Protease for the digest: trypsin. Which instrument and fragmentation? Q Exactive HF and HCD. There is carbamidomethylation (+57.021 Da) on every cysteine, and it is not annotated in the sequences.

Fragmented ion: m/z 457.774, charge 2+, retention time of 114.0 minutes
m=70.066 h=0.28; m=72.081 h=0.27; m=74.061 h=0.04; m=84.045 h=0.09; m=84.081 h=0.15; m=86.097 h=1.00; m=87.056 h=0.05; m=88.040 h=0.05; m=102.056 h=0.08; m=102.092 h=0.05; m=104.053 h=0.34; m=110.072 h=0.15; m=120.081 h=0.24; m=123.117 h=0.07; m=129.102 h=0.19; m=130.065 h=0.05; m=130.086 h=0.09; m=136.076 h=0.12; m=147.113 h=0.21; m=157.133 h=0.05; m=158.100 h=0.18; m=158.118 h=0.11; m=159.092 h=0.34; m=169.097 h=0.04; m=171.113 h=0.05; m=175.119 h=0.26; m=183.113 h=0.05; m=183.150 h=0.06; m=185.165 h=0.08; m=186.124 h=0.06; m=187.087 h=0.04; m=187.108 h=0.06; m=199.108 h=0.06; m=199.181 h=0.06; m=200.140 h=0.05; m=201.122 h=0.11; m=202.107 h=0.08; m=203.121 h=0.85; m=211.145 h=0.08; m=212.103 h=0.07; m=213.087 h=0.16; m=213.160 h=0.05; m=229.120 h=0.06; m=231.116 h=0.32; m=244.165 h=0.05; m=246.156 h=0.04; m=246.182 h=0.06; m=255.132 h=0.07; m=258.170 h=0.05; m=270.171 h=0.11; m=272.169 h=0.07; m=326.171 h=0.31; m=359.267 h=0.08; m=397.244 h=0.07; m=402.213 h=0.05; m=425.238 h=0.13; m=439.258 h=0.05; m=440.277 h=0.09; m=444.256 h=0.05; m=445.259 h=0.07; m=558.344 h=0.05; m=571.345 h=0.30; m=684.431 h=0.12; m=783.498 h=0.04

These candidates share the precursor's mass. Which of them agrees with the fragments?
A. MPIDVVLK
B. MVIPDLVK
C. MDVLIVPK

B, i.e. MVIPDLVK. b and y ions that find a matching peak: 3 for A, 7 for B and 3 for C.

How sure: firm, 99%
Ions assigned:
  86.097 imm L/I
  203.121 a2
  104.053 imm M
  231.116 b2
  326.171 internal-IPD
  571.345 y5
  70.066 imm P
  72.081 imm V
  147.113 y1
  129.102 y1-H2O
  213.087 internal-PD
  84.081 imm K-NH3
  425.238 internal-VIPD
  684.431 y6
  201.122 internal-DL-CO
  130.086 y1-NH3
  211.145 internal-IP
  359.267 y3
  185.165 internal-VI-CO
  183.150 internal-IP-CO
  246.182 y2
  229.120 internal-DL
  439.258 internal-IPDL
  88.040 imm D
  213.160 internal-VI
  783.498 y7